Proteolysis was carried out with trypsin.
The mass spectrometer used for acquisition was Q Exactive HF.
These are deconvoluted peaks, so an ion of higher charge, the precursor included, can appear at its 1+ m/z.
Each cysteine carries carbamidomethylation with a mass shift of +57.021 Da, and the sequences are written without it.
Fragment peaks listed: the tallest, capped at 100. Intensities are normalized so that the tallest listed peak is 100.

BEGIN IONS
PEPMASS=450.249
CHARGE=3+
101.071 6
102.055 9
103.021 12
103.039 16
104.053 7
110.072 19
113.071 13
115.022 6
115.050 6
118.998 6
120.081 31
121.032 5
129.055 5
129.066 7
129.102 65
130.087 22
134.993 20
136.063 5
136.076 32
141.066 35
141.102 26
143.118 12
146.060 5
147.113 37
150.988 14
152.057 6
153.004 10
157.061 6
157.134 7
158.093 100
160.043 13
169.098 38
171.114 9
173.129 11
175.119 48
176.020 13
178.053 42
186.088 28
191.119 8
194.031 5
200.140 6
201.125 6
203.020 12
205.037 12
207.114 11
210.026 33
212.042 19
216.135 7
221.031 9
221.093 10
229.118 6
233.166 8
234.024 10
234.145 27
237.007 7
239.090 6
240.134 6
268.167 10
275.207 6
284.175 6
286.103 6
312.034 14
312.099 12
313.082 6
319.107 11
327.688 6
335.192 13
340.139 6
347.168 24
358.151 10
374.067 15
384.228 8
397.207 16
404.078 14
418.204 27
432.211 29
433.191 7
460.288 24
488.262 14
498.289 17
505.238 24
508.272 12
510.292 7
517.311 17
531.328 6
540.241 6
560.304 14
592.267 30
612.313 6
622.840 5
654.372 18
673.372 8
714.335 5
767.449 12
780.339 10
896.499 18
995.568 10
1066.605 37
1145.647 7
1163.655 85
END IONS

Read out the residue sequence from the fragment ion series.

Taking the precursor at m/z 450.249 with its charge of 3+, we get a neutral mass of 1347.725 Da.

Starting from water plus a proton (19.018), the y series reads from the C-terminus:
y1 147.113: +128.095 = K
y2 275.207: +128.094 = K
y4 460.288: +185.081 = possibly A + N, or G + Q
y5 517.311: +57.023 = G
y6 654.372: +137.061 = H
y7 767.449: +113.077 = L/I
y8 896.499: +129.050 = E
y9 995.568: +99.069 = V
y10 1066.605: +71.037 = A
y11 1163.655: +97.050 = P
Remainder from the last y ion to MH+: 185.08 = possibly A + N, or G + Q

Partial sequence: [185.08 Da]PAVELHG[185.081 Da]KK. I and L are not distinguished.

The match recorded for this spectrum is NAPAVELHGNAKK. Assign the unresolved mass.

185.08: NA, 185.080 by calculation
185.081: NA, 185.080 by calculation
Its calculated mass is 1347.726 Da, and the precursor gives 1347.725.

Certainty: 0.99
Peak identities: 158.09: a2, 1163.66: y11, 129.10: y1-H2O, 147.11: y1, 1066.61: y10, 186.09: b2, 460.29: y4, 130.09: y1-NH3, 110.07: imm. H, 896.50: y8, 654.37: y6, 517.31: y5, 498.29: y9++, 397.21: internal PAVE, 767.45: y7, 995.57: y9, 268.17: internal PAV, 102.06: imm. E, 384.23: y7++, 510.29: internal PAVEL, 1145.65: y11-H2O, 327.69: y6++, 275.21: y2, 240.13: internal APA